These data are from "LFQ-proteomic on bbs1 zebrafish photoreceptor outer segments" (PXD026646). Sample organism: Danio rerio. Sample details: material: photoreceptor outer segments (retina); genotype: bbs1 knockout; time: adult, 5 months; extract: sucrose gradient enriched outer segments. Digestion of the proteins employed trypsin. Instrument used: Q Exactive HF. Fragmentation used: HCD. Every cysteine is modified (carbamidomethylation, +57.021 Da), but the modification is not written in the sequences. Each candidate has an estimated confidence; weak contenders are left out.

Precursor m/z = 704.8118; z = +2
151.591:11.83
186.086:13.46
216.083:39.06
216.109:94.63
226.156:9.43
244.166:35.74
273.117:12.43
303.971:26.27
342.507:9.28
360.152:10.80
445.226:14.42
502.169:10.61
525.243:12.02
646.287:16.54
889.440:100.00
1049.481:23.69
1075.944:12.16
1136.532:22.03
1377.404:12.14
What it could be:
1. GGASSCPQEYQPK | 90%
Chemical formula: C58H89N17O22S | Theoretical neutral mass: 1407.6089 Da | Error: +0.1 ppm | Backbone bonds with an ion: 5 of 12 | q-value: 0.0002 | Source protein: Solute carrier family 6 member 6b isoform X1 (slc6a6b, A0AC58IEX0) | Position in protein: 589-601 | Protein's organism: Danio rerio | Precursor neutral mass: 1407.609 Da | Order not fixed by the main ion series: G1-A3, P7-Q11, P12-K13
Labelled peaks: 889.440: y_7, 244.166: y_2, 1049.481: y_8, 646.287: internal-PQEYQ, 445.226: y_7^2+, 186.086: b_3, 273.117: b_4, 525.243: y_8^2+, 360.152: b_5, 502.169: b_6-H2O, 226.156: y_2-H2O